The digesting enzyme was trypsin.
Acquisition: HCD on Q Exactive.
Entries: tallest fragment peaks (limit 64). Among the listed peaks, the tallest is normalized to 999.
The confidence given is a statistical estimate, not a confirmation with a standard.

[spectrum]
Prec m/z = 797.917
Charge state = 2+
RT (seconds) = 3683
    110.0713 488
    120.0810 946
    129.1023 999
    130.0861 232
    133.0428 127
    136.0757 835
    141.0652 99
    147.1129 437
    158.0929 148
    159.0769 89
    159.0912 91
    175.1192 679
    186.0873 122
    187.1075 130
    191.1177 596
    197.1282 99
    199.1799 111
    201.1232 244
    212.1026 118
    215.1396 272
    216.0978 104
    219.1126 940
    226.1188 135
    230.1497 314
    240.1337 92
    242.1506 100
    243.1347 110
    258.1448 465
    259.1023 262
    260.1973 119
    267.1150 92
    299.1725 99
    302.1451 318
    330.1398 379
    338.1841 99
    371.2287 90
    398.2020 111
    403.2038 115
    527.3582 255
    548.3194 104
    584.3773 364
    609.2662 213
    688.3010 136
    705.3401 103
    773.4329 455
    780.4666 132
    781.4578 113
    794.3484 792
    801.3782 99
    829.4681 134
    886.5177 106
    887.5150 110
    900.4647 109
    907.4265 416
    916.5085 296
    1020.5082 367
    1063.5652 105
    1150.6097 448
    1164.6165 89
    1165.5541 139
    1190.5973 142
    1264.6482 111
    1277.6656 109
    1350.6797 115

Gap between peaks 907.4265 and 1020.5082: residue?
Gap: 113.0817 | Match: leucine or isoleucine (L/I) | Residue mass: 113.0841

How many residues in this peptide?
Peptide length = 15 residues.

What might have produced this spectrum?
AFVSGLLIGQC[Carbamidomethyl]SSQK
Probability correct: 0.99
Competing matches: none

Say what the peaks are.
immonium F at 120.0810, y1-H2O at 129.1023, y1-NH3 at 130.0861, immonium C(cam) at 133.0428, y1 at 147.1129, a2 at 191.1177, b2 at 219.1126, y2-NH3 at 258.1448, internal-IGQ at 299.1725, internal-SGLL at 371.2287, y5 at 609.2662, y7 at 794.3484, y8 at 907.4265, y9 at 1020.5082, y11 at 1190.5973, y12 at 1277.6656

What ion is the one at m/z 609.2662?
m/z 609.2662 represents y5, namely the last 5 residues (CSSQK), charge 1+.

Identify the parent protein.
Protein odr-4 homolog (ODR4, Q5SWX8), residues 24 to 38.

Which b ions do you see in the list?
b2.

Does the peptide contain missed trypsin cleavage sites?
No, none.